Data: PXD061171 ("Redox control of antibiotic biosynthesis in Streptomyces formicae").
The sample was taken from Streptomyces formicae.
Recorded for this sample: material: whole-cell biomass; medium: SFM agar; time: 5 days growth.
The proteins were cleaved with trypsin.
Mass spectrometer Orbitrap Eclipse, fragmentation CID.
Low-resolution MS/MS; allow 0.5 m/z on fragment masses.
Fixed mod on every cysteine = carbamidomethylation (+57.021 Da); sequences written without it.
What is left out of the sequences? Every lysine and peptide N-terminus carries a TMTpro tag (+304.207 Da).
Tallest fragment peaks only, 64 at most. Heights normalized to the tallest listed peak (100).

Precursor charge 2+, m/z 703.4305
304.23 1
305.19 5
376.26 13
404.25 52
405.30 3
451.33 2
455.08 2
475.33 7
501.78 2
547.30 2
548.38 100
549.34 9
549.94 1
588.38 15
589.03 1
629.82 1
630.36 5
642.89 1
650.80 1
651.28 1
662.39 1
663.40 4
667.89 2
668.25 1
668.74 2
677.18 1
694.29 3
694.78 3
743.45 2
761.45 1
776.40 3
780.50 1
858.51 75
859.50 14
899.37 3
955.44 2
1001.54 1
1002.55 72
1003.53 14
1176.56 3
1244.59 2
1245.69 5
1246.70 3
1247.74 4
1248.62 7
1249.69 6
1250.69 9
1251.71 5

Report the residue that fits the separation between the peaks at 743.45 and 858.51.
A gap of 115.06 fits aspartate (D), residue mass 115.03.

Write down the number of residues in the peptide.
It contains 7 residues.

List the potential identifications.
VPELDPK, 0.99

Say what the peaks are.
548.38 is y2, 858.51 is b5, 1002.55 is y6, 404.25 is b1, 859.50 is b5 13C, 1003.53 is y6 13C, 376.26 is a1, 549.34 is y2 13C, 630.36 is b3, 663.40 is y3, 405.30 is b1 13C, 776.40 is y4, 743.45 is b4, 451.33 is y1, 501.78 is y6^2+

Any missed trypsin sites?
The peptide contains none.

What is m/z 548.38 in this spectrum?
At m/z 548.38: y2, corresponding to the last 2 residues (PK), charge 1+.

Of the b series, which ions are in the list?
b1, b3, b4 and b5.